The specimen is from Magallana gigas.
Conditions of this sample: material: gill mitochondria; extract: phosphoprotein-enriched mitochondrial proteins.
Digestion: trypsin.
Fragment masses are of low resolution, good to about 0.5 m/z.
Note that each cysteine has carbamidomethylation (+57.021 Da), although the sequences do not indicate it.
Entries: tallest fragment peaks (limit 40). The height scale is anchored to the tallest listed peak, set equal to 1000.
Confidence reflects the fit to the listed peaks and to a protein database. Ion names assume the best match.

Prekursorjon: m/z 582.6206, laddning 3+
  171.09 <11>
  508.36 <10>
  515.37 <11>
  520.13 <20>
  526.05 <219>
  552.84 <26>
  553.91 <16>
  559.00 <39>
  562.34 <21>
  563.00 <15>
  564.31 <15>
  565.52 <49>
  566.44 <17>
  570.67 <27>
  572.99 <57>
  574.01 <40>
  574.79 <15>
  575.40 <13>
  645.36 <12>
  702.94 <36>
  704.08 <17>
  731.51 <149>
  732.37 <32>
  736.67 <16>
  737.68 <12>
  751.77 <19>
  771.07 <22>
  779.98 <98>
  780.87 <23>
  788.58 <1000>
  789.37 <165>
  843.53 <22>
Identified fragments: y15^3 at 526.05, y16^3 at 559.00, y11^2 at 565.52, y13^2 at 702.94, y14^2 at 731.51, y15^2 at 788.58
Proposed sequence: AVNGDCTTTIVVGHSSK [0.90]
Modified residues: only the fixed ones
Molecular formula: C71H120N22O27S
Calculated mass: 1744.8414 Da
Precursor error: -0.8 ppm
Bonds covered: 5 of 16
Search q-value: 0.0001
Residues whose order the peaks leave open: D5-C6, T7-K17